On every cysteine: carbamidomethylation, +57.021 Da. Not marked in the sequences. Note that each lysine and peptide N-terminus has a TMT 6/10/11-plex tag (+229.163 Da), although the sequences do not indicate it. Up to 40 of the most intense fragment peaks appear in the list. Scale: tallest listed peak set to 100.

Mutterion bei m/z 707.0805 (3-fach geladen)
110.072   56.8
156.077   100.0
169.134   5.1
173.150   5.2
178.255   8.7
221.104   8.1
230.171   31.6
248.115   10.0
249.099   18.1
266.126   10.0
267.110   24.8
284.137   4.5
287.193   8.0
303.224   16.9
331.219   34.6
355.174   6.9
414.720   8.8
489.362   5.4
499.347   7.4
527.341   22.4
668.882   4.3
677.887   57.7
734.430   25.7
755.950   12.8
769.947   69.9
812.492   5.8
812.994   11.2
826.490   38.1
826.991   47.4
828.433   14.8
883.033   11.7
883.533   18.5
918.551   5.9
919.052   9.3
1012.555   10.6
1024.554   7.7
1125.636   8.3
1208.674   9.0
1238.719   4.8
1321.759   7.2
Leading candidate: TPVPEKEDLALLAQH, probability 0.99
Elemental formula: C90[13C]8H161N21[15N]2O28; Calculated monoisotopic mass: 2118.2090 Da; Precursor mass error: +5.0 ppm; Intensity explained: 80%; Cleavages seen: 9 of 14; From protein: Precorrin-4 C11-methyltransferase (Dhaf_1298, B8G236); Organism: Desulfitobacterium hafniense; Neutral mass: 2118.220 Da; Specificity: one end was not made by the enzyme; Residues whose order the peaks leave open: P2-V3, P4-D8
Peak identities:
156.077 → y1
284.137 → y2
355.174 → y3
331.219 → b1
527.341 → b3
677.887 → b8++
734.430 → b9++
769.947 → b10++
826.490 → b11++
883.033 → b12++
918.551 → b13++
266.126 → y2-H2O
267.110 → y2-NH3
668.882 → b8-H2O++
303.224 → a1
499.347 → a3
828.433 → int. PEKED
110.072 → imm H
230.171 → cleaved tag
826.991 → b11++ isotope
883.533 → b12++ isotope
919.052 → b13++ isotope

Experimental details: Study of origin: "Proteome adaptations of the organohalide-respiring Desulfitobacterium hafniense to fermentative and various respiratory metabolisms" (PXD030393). Taxonomy: Desulfitobacterium hafniense DCB-2. The sample: strain: DCB-2; material: cells; extract: OFF-Gel peptide fraction; fraction: 03. Protease: trypsin. The peptide ions were fragmented by HCD; the mass spectrometer was Orbitrap Fusion Lumos.